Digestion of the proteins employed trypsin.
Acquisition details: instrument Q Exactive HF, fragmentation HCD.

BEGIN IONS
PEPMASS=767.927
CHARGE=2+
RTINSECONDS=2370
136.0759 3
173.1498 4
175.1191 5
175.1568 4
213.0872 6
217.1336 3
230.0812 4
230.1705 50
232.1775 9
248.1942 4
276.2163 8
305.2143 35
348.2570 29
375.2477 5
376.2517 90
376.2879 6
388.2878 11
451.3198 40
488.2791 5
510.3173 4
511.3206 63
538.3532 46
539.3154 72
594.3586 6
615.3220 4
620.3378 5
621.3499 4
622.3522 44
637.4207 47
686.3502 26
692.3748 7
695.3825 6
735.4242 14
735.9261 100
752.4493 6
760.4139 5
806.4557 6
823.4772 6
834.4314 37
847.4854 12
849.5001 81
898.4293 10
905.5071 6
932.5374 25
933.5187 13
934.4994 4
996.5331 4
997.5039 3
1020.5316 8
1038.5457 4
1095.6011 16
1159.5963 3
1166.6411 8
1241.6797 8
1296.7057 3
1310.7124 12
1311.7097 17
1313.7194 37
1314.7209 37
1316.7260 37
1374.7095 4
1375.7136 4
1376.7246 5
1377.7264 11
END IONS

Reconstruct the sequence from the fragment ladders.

From precursor m/z 767.927 and charge 2+, the neutral mass comes to 1533.839 Da.

The y ladder begins at 19.018 (water plus a proton) and is read from the C-terminus:
y1 451.3198: +432.3020 = K(+304.21)
y2 538.3532: +87.0334 = S
y3 637.4207: +99.0675 = V
y4 752.4493: +115.0286 = D
y5 849.5001: +97.0508 = P
y6 996.5331: +147.0330 = M(+15.99)
y7 1159.5963: +163.0632 = Y
Intact peptide (MH+) less the final y ion: 375.25 = A with the terminal +304.21

b series, N-terminal end first, starting from the mass of a proton (1.007):
b1 376.2517: +375.2444 = A with the terminal +304.21
b2 539.3154: +163.0637 = Y
b3 686.3502: +147.0348 = M(+15.99)
b5 898.4293: +212.0791 = a gap, perhaps D + P
b6 997.5039: +99.0746 = V
Taking water and the last b ion from MH+ leaves 519.33 = a gap, perhaps K(+304.21) + S

The matched peptide reads [TMTpro]-AYM[Oxidation]PDVSK[TMTpro] and has a calculated mass of 1533.836 Da.

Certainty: very strong
What each peak is: [(136.08, "Imm-Y"), (213.09, "internal PD"), (305.21, "cleaved tag"), (348.26, "a1+"), (376.25, "b1+"), (451.32, "y1+"), (511.32, "a2+"), (538.35, "y2+"), (539.32, "b2+"), (622.35, "b3-CH4SO+"), (637.42, "y3+"), (686.35, "b3+"), (735.42, "y4-NH3+"), (735.93, "precursor-CH4SO++"), (752.45, "y4+"), (834.43, "b5-CH4SO+"), (849.50, "y5+"), (898.43, "b5+"), (932.54, "y6-CH4SO+"), (996.53, "y6+"), (997.50, "b6+"), (1020.53, "b7-CH4SO+"), (1095.60, "y7-CH4SO+"), (1159.60, "y7+")]